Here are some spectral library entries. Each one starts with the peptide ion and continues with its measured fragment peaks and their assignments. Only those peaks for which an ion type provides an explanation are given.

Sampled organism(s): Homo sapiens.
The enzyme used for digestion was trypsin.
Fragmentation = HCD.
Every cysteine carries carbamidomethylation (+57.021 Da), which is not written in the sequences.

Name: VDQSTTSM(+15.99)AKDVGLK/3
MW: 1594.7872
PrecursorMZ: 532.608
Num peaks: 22
129.103 22 y1-H2O
130.087 11 y1-NH3
147.114 42 y1
187.110 55 a2
215.104 53 b2
317.221 17 y3
343.165 19 b3
416.295 56 y4
482.765 40 y9²⁺
551.817 9 y11-CH4SO²⁺
583.815 47 y11²⁺
595.329 34 y12-CH4SO²⁺
627.329 95 y12²⁺
682.354 25 y13-H2O²⁺
682.849 53 y13-NH3²⁺
691.357 51 y13²⁺
716.871 40 y14-CH4SO²⁺
730.449 18 y7
748.872 100 y14²⁺
900.522 17 y9-CH4SO
964.521 24 y9
1065.559 17 y10
ID confidence: 99%

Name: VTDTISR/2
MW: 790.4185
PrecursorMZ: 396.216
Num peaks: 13
173.129 28 a2
175.119 11 y1
189.088 3 internal TD-CO
201.123 10 b2
217.082 4 internal TD
245.125 5 y2-NH3
262.151 4 y2
337.678 4 y6-H2O²⁺
375.235 11 y3
476.282 40 y4
591.309 100 y5
674.346 5 y6-H2O
692.358 63 y6
ID confidence: 99%